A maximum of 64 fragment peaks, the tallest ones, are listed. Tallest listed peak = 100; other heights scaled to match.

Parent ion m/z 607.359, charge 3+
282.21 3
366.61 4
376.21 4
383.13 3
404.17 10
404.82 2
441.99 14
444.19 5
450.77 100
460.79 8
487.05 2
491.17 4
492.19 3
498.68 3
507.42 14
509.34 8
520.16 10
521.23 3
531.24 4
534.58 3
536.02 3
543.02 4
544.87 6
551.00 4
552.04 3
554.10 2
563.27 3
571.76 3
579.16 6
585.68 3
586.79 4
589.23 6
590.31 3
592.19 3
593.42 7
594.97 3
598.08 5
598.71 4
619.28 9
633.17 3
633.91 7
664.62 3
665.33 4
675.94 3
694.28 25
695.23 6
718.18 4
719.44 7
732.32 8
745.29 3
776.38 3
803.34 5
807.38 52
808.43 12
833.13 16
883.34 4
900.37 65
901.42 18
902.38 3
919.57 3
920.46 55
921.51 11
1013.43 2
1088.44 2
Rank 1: [TMT6plex]-TLSYLLPAIVHINH, 0.99
Backbone bonds with an ion: 12 of 13
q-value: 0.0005
Source protein: Probable ATP-dependent RNA helicase DDX5 (DDX5, P17844)
Residues: 145-158
Taxon: Homo sapiens
Peptide ends: one end was not made by the enzyme
Fragment ions: y3 +INH = 383.13 | y4 +H = 520.16 | y5 +V = 619.28 | y6 +I = 732.32 | y7 +A = 803.34 | y8 +P = 900.37 | y8++ = 450.77 | y9 +L = 1013.43 | y9++ = 507.42 | y13++ = 745.29 | b2 +[TMT6plex]-TL = 444.19 | b3 +S = 531.24 | b4 +Y = 694.28 | b5 +L = 807.38 | b5++ = 404.17 | b6 +L = 920.46 | b7++ +P = 509.34 | b11++ = 719.44 | b13++ +IN = 833.13 | y4 isotope = 521.23 | b4 isotope = 695.23 | b5 isotope = 808.43 | y8 isotope = 901.42 | b6 isotope = 921.51

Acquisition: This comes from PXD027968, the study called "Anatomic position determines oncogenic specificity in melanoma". Species: Homo sapiens. Cell lysis, anti-V5 immunoprecipitation on Protein G beads, on-bead trypsin/LysC digestion, TMT11-plex labelling, high-pH reversed-phase fractionation into 4 fractions; EASY-nLC 1200 with Orbitrap Fusion Lumos, MS3 SPS. The sample: strain: WM3918; material: melanoma cells; genotype: CRKL overexpression; extract: anti-V5 immunoprecipitation; multiplexed groups: V5-tagged CRKL bait (6 replicates) and untagged CRKL control (5 replicates). The enzyme used for digestion was trypsin. Spectra were acquired by CID fragmentation; the instrument was Orbitrap Fusion Lumos. Fragment tolerance: 0.5 m/z.